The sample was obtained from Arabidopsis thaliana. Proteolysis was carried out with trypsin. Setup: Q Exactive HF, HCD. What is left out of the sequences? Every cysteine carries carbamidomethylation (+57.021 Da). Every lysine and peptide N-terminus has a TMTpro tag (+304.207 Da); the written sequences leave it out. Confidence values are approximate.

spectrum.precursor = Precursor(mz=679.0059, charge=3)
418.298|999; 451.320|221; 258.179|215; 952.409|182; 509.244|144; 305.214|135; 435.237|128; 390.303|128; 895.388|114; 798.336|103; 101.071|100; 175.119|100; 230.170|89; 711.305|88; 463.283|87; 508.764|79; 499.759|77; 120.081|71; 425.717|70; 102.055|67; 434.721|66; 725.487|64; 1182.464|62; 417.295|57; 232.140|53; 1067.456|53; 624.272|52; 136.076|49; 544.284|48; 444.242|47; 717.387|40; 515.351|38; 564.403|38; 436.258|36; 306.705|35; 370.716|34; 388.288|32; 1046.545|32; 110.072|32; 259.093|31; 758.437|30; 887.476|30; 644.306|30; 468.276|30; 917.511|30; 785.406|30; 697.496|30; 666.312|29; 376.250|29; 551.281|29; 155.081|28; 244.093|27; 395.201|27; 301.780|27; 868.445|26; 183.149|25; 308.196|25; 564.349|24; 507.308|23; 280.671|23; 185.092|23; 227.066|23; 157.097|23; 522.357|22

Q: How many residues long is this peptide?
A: It contains 16 residues.

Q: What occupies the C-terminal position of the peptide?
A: R = arginine.

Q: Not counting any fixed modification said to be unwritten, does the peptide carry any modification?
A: No reportable modification.

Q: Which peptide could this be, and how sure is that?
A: LPPLQDDGPSSDNYGR
ID confidence: 99%
Lower-ranked matches: none in contention

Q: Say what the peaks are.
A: b1 (418.298); y9 (952.409); y4 (509.244); intact tag (305.214); a1 (390.303); y8 (895.388); y7 (798.336); immonium Q (101.071); y1 (175.119); y6 (711.305); b4 (725.487); y11 (1182.464); y2 (232.140); y5 (624.272); immonium Y (136.076); b2 (515.351); int(PPLQ) (436.258); a4 (697.496); int(PPLQDD) (666.312); int(PPLQD) (551.281); int(GP) (155.081); int(QD) (244.093); y3 (395.201); int(PPL) (308.196); int(PS) (185.092); int(PS-CO) (157.097)

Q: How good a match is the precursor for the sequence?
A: Calc. m/z 679.0066, error -1.0 ppm.

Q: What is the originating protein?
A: DEAD-box ATP-dependent RNA helicase 3, chloroplastic (RH3, Q8L7S8), residues 628 to 643 (not unique: other genes encoding it, 3).